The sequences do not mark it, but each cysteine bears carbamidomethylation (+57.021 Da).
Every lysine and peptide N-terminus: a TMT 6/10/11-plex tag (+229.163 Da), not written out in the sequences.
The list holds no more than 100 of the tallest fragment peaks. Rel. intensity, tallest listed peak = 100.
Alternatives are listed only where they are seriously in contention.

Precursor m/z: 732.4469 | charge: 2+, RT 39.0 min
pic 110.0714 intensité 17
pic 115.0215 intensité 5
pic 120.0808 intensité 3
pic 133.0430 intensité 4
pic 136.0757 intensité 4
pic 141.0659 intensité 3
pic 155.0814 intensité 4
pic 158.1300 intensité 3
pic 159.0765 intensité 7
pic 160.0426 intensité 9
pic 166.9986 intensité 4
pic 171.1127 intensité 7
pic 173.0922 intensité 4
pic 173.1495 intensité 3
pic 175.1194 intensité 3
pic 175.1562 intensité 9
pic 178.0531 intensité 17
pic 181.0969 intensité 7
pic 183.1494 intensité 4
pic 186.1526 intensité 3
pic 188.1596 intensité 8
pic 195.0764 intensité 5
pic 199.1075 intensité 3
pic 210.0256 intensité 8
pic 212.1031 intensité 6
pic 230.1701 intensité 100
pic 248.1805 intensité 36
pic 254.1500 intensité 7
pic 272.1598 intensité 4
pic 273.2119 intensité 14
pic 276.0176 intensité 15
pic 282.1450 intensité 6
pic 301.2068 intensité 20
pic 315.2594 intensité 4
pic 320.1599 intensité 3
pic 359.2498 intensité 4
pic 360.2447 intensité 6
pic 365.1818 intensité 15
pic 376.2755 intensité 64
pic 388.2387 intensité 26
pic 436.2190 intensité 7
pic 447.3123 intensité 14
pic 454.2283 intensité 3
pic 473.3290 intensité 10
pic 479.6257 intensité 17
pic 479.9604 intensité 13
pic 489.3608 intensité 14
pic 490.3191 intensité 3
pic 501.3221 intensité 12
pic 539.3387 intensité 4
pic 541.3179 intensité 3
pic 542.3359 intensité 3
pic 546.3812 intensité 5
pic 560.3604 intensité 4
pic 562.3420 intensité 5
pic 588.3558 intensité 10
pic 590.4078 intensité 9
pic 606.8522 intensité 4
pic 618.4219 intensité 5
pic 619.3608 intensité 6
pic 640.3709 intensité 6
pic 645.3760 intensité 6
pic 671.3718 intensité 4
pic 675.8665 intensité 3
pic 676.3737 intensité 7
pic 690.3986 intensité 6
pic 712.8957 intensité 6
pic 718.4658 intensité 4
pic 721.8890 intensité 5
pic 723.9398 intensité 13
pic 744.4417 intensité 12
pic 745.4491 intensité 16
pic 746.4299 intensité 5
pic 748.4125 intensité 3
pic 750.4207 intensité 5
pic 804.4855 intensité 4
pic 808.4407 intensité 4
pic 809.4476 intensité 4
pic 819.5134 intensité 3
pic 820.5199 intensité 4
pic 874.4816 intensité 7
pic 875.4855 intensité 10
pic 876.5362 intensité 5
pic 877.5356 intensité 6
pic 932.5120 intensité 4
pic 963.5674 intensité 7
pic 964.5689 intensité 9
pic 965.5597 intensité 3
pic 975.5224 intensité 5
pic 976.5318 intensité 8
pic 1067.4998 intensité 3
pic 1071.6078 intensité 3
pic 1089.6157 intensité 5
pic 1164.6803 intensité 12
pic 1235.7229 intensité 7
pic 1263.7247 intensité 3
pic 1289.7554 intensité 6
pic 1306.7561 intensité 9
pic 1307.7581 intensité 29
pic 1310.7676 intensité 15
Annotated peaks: 376.2755 (y1+) | 489.3608 (y2+) | 590.4078 (y3+) | 718.4658 (y4+) | 819.5134 (y5+) | 876.5362 (y6+) | 963.5674 (y7+) | 301.2068 (b1+) | 388.2387 (b2+) | 501.3221 (b3+) | 588.3558 (b4+) | 645.3760 (b5+) | 746.4299 (b6+) | 874.4816 (b7+) | 975.5224 (b8+) | 359.2498 (y1-NH3+) | 273.2119 (a1+) | 360.2447 (a2+) | 473.3290 (a3+) | 560.3604 (a4+) | 230.1701 (intact tag)
Peptide: ASLSGTQTIK - 0.99
PTMs: only the fixed ones
Formula: C58[13C]8H116N14[15N]2O20
Calculated mass: 1462.8761 Da
Intensity explained: 37%
Cleavages seen: 9 of 9

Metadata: Cleaved with trypsin.